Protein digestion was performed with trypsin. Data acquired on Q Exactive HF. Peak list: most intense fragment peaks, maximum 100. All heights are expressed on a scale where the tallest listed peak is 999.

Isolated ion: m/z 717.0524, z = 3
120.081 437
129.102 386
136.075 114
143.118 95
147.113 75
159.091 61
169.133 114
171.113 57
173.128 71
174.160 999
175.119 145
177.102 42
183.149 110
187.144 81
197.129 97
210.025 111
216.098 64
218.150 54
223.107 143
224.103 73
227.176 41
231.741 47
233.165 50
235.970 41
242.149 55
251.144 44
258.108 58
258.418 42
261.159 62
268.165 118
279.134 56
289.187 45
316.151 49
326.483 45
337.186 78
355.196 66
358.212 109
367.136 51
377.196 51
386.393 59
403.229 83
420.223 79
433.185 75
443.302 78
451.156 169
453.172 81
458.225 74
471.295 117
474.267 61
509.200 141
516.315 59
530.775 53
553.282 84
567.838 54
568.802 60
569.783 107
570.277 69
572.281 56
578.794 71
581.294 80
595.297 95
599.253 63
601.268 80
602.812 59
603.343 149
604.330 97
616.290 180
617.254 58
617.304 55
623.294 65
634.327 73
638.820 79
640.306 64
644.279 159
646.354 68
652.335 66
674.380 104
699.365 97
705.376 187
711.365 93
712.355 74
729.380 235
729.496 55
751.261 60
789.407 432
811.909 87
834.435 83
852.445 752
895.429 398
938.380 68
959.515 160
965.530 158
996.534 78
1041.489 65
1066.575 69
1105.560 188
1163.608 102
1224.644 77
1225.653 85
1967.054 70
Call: LSQETGIPVASTIFTDSLAAK (confident, 99%)
Modified residues: none
Formula: C95H157N23O33
Monoisotopic mass: 2148.1314 Da
Precursor error: +1.8 ppm
Intensity explained: 32%
Cleavages seen: 13 of 20
Order not fixed by the main ion series: L1-E4, T5-G6, P8-V9, D16-L18
Fragment assignments:
147.113  y1+
218.150  y2+
289.187  y3+
604.330  y6+
705.376  y7+
852.445  y8+
965.530  y9+
1066.575  y10+
1224.644  y12+
458.225  b4+
616.290  b6+
729.380  b7+
996.534  b10+
129.102  y1-H2O+
471.295  y5-H2O+
834.435  y8-H2O+
474.267  y9-H2O++
712.355  b7-NH3+
173.128  a2+
268.165  int. GIP
316.151  int. DSL
355.196  int. PVAS
120.081  imm F
1225.653  y12+ isotope